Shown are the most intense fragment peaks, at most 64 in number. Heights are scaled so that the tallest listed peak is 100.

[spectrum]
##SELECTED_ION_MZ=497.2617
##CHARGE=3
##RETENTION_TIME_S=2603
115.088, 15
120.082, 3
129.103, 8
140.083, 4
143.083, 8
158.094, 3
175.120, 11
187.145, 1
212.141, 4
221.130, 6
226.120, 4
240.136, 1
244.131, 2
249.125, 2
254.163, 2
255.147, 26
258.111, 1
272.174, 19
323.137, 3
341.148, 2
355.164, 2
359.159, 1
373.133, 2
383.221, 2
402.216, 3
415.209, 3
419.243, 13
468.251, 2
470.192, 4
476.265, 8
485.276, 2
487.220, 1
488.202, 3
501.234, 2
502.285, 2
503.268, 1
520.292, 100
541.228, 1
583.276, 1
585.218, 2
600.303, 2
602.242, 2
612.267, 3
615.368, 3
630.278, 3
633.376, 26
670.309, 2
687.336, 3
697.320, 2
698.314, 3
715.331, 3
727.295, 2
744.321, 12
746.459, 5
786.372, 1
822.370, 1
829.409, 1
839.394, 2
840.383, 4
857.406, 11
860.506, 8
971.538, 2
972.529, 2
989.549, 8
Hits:
1. AADDKENLITFPR (prob. 99%)
Mods: none | Elemental formula: C65H104N18O22 | Calculated monoisotopic mass: 1488.7573 Da | Matched intensity: 81% | Species: Homo sapiens | Precursor neutral mass: 1488.763 Da
Labelled peaks:
- 115.09: a2
- 120.08: immonium F
- 143.08: b2
- 158.09: y1-NH3
- 175.12: y1
- 221.13: TF-CO internal
- 244.13: DK internal
- 249.13: TF internal
- 254.16: y2-H2O
- 255.15: y2-NH3
- 258.11: b3
- 272.17: y2
- 359.16: DDK internal
- 402.22: y3-NH3
- 419.24: y3
- 485.28: KENL internal
- 487.22: DKEN internal
- 488.20: DDKE internal
- 501.23: b5
- 502.29: y4-H2O
- 503.27: y4-NH3
- 520.29: y4
- 612.27: b6-H2O
- 615.37: y5-H2O
- 630.28: b6
- 633.38: y5
- 727.30: b7-NH3
- 744.32: b7
- 746.46: y6
- 829.41: a8
- 839.39: b8-H2O
- 840.38: b8-NH3
- 857.41: b8
- 860.51: y7
- 971.54: y8-H2O
- 972.53: y8-NH3
- 989.55: y8

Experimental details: Sample: Homo sapiens. Spectra were acquired by HCD fragmentation.